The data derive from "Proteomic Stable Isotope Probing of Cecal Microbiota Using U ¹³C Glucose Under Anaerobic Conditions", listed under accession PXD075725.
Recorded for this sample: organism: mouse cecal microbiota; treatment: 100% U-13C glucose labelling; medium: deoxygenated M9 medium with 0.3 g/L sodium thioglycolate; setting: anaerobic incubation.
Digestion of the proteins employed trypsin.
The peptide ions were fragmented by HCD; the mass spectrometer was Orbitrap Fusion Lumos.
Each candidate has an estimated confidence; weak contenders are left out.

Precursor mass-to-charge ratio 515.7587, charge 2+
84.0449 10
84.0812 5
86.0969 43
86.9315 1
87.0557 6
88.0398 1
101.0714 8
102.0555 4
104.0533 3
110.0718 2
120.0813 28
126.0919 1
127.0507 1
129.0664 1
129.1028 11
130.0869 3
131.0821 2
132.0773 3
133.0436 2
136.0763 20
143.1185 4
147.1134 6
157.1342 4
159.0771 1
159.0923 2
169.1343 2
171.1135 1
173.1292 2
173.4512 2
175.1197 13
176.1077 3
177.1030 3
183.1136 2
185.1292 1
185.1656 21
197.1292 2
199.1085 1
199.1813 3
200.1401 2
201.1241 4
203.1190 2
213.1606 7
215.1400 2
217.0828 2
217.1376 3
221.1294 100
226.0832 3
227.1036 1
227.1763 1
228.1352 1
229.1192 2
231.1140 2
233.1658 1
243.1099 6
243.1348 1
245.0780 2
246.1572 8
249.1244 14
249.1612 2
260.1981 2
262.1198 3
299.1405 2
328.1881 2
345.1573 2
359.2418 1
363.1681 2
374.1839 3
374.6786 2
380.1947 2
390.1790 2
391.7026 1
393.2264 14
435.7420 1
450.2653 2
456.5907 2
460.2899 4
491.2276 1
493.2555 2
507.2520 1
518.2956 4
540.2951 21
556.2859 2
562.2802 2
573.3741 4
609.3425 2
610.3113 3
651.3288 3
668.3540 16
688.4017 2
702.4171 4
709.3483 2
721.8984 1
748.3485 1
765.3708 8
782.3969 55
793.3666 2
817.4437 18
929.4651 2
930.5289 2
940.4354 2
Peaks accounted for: immonium Q-NH3 = 84.04, immonium N = 87.06, immonium Q = 101.07, immonium F = 120.08, y1 = 175.12, a2 = 221.13, b2-H2O = 231.11, NQ internal = 243.11, y2 = 246.16, b2 = 249.12, FN internal = 262.12, b3-H2O = 345.16, b3 = 363.17, FNQ internal = 390.18, y6++ = 391.70, y3 = 393.23, b4 = 491.23, precursor-NH3++ = 507.25, y4 = 540.30, y5-NH3 = 651.33, y5 = 668.35, y6-NH3 = 765.37, y6 = 782.40, y7 = 929.47
Plausible peptides: {"TFNQFFAR": "99%"}
Chemical formula: C49H67N13O12
Backbone bonds with an ion: 7 of 7
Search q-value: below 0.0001
Observed mass: 1029.503 Da
Order not shown by the fragments: none
Probably co-isolated: VLDELTLAR [z=2] - b2 = 213.16, b3 = 328.19, y3 = 359.24, y4 = 460.29, y5 = 573.37, y6 = 702.42, y7 = 817.44, y8 = 930.53